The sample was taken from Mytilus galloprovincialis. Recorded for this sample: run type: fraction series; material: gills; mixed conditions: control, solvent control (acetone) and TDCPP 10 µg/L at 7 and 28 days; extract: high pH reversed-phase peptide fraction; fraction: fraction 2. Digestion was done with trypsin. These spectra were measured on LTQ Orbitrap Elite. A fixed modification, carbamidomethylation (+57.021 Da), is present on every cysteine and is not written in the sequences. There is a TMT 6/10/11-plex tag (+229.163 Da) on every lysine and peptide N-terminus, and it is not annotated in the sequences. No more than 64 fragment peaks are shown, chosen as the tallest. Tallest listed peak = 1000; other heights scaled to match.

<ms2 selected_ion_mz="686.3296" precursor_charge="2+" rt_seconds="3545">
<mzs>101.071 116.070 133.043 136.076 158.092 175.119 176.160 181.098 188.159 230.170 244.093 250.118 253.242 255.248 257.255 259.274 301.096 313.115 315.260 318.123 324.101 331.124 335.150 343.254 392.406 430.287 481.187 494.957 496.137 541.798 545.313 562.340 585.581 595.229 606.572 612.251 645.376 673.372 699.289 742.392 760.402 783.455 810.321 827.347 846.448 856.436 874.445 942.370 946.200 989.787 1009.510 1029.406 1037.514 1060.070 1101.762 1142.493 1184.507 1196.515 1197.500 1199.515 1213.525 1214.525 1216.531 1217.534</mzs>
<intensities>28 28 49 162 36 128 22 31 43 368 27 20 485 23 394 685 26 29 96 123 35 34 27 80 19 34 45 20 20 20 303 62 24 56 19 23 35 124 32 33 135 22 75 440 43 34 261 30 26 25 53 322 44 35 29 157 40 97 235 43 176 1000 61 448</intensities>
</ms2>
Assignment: LSDQSNYCR
Match confidence: 0.99
Modified residues: only the fixed ones | Theoretical neutral mass: 1370.6452 Da | Precursor mass error: -0.4 ppm | Share of listed intensity explained: 43% | Backbone bonds with an ion: 8 of 8 | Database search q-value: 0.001 | Precursor neutral mass: 1370.645 Da | Stretches of unproven order: none
Fragment assignments: 101.071 immonium Q; 133.043 immonium C(cam); 136.076 immonium Y; 158.092 y1-NH3; 175.119 y1; 230.170 whole tag; 313.115 internal-SDQ-H2O; 315.260 a1; 318.123 y2-NH3; 331.124 internal-SDQ; 335.150 y2; 343.254 b1; 430.287 b2; 481.187 y3-NH3; 545.313 b3; 595.229 y4-NH3; 612.251 y4; 645.376 a4; 673.372 b4; 699.289 y5; 742.392 b5-H2O; 760.402 b5; 810.321 y6-NH3; 827.347 y6; 846.448 a6; 856.436 b6-H2O; 874.445 b6; 942.370 y7; 1009.510 a7; 1029.406 y8; 1037.514 b7